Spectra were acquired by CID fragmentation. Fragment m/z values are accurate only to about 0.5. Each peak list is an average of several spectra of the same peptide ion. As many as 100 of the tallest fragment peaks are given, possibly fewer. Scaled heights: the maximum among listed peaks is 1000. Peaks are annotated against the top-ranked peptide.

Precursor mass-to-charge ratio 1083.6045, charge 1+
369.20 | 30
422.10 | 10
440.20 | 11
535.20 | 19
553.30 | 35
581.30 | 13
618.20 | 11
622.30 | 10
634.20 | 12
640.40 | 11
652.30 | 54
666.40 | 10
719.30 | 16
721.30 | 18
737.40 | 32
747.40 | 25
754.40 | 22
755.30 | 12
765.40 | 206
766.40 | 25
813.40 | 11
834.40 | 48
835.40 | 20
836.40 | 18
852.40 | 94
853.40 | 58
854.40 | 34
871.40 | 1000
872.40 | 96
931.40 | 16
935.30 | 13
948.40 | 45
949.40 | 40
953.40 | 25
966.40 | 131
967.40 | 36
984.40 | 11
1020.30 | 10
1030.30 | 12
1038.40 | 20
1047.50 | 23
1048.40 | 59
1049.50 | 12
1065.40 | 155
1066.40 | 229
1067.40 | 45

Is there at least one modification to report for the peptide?
Modifications to report: none.

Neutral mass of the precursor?
1082.597 Da; that is (m/z − 1.00728) times 1.

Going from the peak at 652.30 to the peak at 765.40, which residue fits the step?
The observed gap, 113.10, agrees with the residue mass of leucine or isoleucine (L/I), 113.08.

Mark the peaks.
652.30 → b7
747.40 → b8-H2O
765.40 → b8
766.40 → b8 iso1
834.40 → b9-H2O
852.40 → b9
853.40 → b9 iso1
871.40 → y9
872.40 → y9 iso1
966.40 → b10 or y10-H2O
1065.40 → parent-H2O

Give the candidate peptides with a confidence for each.
#1 VLPGVDALSNV	99%